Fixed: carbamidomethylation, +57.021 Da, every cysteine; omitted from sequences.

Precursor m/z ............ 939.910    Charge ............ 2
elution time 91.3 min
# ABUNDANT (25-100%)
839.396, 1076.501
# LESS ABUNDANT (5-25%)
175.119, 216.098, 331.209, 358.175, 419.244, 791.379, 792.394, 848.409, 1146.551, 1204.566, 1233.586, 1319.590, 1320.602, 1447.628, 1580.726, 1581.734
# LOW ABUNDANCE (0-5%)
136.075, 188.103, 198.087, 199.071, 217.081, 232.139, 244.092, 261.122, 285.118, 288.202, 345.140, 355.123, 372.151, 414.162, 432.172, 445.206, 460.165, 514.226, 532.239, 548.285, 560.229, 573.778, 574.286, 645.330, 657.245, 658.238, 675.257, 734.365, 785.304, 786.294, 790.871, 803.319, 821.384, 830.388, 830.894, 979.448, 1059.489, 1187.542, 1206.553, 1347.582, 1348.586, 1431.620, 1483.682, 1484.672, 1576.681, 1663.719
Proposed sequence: NTSEQDQPMGGWEMIR
Assignment confidence: 99%
Mods: none; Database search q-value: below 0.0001; Protein: Lamin-B1 (Lmnb1, P14733); Residues: 459-474; Protein's organism: Mus musculus; Residues whose order the peaks leave open: N1-T2
Peak annotations: 1076.501 (y9); 1320.602 (y11 isotope); 791.379 (y6); 216.098 (b2); 848.409 (y7); 1319.590 (y11); 1204.566 (y10); 175.119 (y1); 419.244 (y3); 532.239 (a5); 1187.542 (y10-NH3); 548.285 (y4); 414.162 (b4-H2O); 675.257 (b6); 188.103 (a2); 979.448 (y8); 288.202 (y2); 372.151 (int. QDQ); 244.092 (int. QD); 345.140 (int. SEQ); 285.118 (b3-H2O); 460.165 (int. SEQD); 786.294 (b7-NH3); 432.172 (b4); 199.071 (b2-NH3); 734.365 (y5); 1576.681 (y13); 658.238 (b6-NH3); 217.081 (int. SE); 785.304 (b7-H2O); 198.087 (b2-H2O); 1663.719 (y14); 803.319 (b7); 560.229 (b5); 657.245 (b6-H2O)
Likely interfering peptide: LSPPYSSPQEFAQDVGR [z=2] - 232.139 (y2); 331.209 (y3); 645.330 (y6); 792.394 (y7); 1146.551 (y10); 1233.586 (y11); 1483.682 (y13); 1580.726 (y14)

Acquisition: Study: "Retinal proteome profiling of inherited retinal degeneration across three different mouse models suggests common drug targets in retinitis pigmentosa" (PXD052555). Taxonomy: Mus musculus. Retinal proteomes of inherited retinal degeneration mouse models were compared with age- and sex-matched wild-type mice to find shared disease pathways and possible drug targets in retinitis pigmentosa. This set holds the rd10 cohort reared in darkness to postnatal day 28, then moved to cyclic light and sampled at postnatal day 38, with 6 rd10 and 6 wild-type retinas analysed by data-dependent acquisition. Recorded for this sample: material: retina; genotype: wild type; health: healthy; time: postnatal day 38; setting: dark rearing to postnatal day 28, then cyclic light rearing for 9 days; sex: female. Proteolysis was carried out with trypsin. Run on Q Exactive, fragmented with HCD.